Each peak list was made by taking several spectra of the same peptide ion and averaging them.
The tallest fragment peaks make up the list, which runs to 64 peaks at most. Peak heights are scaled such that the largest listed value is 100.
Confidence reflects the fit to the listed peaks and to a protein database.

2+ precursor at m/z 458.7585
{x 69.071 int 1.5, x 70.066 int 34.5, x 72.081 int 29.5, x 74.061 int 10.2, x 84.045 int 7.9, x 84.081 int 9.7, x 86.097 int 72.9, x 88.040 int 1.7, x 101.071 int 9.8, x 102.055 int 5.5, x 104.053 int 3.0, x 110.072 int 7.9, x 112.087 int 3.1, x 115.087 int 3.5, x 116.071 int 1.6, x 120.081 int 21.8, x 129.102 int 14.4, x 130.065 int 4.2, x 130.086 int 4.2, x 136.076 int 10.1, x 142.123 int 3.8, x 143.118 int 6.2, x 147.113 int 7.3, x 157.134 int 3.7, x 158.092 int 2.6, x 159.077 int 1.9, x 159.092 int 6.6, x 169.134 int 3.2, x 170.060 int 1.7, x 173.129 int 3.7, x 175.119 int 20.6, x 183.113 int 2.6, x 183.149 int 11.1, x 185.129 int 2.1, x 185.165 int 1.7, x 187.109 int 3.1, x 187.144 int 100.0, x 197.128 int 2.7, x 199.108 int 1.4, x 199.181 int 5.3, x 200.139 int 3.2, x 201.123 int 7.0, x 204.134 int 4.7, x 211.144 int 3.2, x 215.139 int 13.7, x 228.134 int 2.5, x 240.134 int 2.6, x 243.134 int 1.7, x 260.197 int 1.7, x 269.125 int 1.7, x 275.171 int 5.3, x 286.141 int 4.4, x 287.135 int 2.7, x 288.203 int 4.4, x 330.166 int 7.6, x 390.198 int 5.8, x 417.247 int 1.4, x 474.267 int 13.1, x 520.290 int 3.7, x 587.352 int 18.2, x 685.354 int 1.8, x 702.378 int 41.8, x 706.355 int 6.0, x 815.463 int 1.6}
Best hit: TIDLGLER
Match probability: 0.99
PTMs: none; Molecular formula: C39H69N11O14; Calculated mass: 915.5025 Da; Species: Escherichia coli; Residues the ladder does not order: L6-E7
Ions assigned: 74.06 [a1], 84.05 [E-H2O immonium], 86.10 [L/I immonium], 88.04 [D immonium], 102.06 [E immonium], 112.09 [R-NH3 immonium], 158.09 [y1-NH3], 175.12 [y1], 187.14 [a2], 197.13 [b2-H2O], 215.14 [b2], 243.13 [int(LE)], 286.14 [int(DLG)], 287.14 [y2-NH3], 330.17 [b3], 417.25 [y3], 474.27 [y4], 587.35 [y5], 685.35 [y6-NH3], 702.38 [y6], 815.46 [y7]

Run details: Organism(s): Escherichia coli. The data were collected using HCD fragmentation.